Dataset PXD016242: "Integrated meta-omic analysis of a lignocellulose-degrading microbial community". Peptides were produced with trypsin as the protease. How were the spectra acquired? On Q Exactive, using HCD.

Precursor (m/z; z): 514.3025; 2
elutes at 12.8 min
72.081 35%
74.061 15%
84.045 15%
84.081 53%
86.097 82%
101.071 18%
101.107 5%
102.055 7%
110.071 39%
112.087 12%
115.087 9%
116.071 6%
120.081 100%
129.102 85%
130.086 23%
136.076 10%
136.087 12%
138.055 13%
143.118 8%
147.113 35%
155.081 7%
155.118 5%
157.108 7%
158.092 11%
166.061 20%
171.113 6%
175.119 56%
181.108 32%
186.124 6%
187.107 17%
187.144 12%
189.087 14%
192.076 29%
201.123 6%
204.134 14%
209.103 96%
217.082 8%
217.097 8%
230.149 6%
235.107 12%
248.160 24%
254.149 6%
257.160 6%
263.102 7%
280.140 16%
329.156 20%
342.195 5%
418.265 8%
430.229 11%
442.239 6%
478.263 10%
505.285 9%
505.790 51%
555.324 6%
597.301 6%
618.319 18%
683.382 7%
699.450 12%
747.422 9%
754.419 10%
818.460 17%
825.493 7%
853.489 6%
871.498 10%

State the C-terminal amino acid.
Arginine, written R.

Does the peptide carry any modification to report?
No reportable modification.

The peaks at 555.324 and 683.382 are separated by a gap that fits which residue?
The interval measures 128.058 and matches glutamine (Q), residue mass 128.059.

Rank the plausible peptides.
RGDIIQAVR 0.99

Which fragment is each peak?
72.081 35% imm. V
74.061 15% n/a
84.045 15% imm. Q-NH3
84.081 53% n/a
86.097 82% imm. L/I
101.071 18% imm. Q
101.107 5% n/a
102.055 7% n/a
110.071 39% n/a
112.087 12% imm. R-NH3
115.087 9% n/a
116.071 6% n/a
120.081 100% n/a
129.102 85% n/a
130.086 23% n/a
136.076 10% n/a
136.087 12% n/a
138.055 13% n/a
143.118 8% n/a
147.113 35% n/a
155.081 7% n/a
155.118 5% n/a
157.108 7% y1-H2O
158.092 11% y1-NH3
166.061 20% n/a
171.113 6% n/a
175.119 56% y1
181.108 32% n/a
186.124 6% n/a
187.107 17% n/a
187.144 12% n/a
189.087 14% n/a
192.076 29% n/a
201.123 6% n/a
204.134 14% n/a
209.103 96% n/a
217.082 8% n/a
217.097 8% n/a
230.149 6% n/a
235.107 12% n/a
248.160 24% n/a
254.149 6% n/a
257.160 6% y2-NH3
263.102 7% n/a
280.140 16% n/a
329.156 20% b3
342.195 5% b6^2
418.265 8% n/a
430.229 11% n/a
442.239 6% b4
478.263 10% n/a
505.285 9% n/a
505.790 51% precursor-NH3^2
555.324 6% b5
597.301 6% n/a
618.319 18% n/a
683.382 7% b6
699.450 12% y6
747.422 9% n/a
754.419 10% b7
818.460 17% n/a
825.493 7% a8
853.489 6% b8
871.498 10% y8
Likely co-fragmented peptide: AHATVEGITK (2+), giving y1 147.113, b2 209.103, y2 248.160, b3 280.140, y4 418.265, y7 747.422, y8 818.460